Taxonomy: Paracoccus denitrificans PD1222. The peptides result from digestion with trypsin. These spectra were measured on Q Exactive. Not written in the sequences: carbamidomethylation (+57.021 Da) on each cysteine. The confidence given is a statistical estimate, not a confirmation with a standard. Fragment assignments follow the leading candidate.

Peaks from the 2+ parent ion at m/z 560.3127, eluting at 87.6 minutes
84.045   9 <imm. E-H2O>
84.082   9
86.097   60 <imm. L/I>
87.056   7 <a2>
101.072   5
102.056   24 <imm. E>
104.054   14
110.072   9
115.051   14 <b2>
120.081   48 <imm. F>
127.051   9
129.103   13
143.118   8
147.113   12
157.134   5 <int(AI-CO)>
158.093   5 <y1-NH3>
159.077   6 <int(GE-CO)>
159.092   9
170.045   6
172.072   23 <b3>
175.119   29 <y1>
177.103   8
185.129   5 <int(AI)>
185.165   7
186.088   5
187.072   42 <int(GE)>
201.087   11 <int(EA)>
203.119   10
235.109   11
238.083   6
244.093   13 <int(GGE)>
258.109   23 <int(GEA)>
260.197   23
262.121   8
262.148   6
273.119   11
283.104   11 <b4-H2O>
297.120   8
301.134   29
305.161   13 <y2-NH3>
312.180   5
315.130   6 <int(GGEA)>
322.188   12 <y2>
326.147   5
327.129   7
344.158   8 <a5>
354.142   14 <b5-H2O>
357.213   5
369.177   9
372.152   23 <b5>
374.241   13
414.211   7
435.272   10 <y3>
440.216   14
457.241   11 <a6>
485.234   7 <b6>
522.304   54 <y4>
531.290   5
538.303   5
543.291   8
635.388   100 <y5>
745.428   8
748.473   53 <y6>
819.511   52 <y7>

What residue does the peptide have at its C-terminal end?
Arginine [R].

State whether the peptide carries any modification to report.
Modifications to report: none.

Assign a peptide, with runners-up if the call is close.
GGGEAIISIFR
Confidence in the match: 0.99
Next best: none

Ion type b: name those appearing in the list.
b2, b3, b5 and b6.

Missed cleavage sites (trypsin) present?
No, none.

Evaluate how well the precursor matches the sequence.
theoretical_mz=560.3115; error=+2.2 ppm.